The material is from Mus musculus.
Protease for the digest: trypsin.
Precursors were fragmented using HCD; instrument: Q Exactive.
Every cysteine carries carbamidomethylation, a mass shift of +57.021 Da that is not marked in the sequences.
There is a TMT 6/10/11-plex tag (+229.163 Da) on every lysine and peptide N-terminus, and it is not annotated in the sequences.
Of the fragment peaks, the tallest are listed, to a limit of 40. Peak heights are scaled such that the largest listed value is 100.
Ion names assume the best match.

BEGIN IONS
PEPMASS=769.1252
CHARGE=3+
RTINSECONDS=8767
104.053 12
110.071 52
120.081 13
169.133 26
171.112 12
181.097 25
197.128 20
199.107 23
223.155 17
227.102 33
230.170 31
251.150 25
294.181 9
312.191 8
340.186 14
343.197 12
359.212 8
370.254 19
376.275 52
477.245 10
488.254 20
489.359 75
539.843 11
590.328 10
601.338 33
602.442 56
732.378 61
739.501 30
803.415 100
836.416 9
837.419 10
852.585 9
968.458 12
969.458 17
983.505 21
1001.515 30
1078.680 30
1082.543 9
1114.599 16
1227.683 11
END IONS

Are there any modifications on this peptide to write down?
No, nothing to report.

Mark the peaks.
376.275 [y(1) +K]; 489.359 [y(2) +L]; 602.442 [y(3) +L]; 739.501 [y(4) +H]; 370.254 [y(4)(2+)]; 852.585 [y(5) +L]; 1078.680 [y(7) +PE]; 539.843 [y(7)(2+)]; 359.212 [b(1) +E]; 488.254 [b(2) +E]; 601.338 [b(3) +L]; 732.378 [b(4) +M]; 803.415 [b(5) +A]; 1001.515 [b(7) +PT]; 1114.599 [b(8) +L]; 1227.683 [b(9) +L]; 983.505 [b(7)-H2O]; 171.112 [int(PT-CO)]; 181.097 [int(PT-H2O)]; 199.107 [int(PT)]; 223.155 [int(LH-CO)]; 227.102 [int(PE)]; 251.150 [int(LH)]; 294.181 [int(PTL-H2O)]; 312.191 [int(PTL)]; 340.186 [int(LPE)]; 477.245 [int(PELH)]; 590.328 [int(PELHL)]; 104.053 [imm M]; 110.071 [imm H]; 230.170 [cleaved tag]

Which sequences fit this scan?
  EELMAPTLLPELHLLK	almost certain, 99%

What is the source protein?
Anaphase-promoting complex subunit 1 (Anapc1, P53995), residues 1649 to 1664.

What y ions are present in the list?
y1, y2, y3, y4, y5 and y7.

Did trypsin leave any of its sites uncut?
Missed sites: 0.

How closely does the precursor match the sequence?
The calculated value is m/z 769.1250, and the resulting error is +0.2 ppm.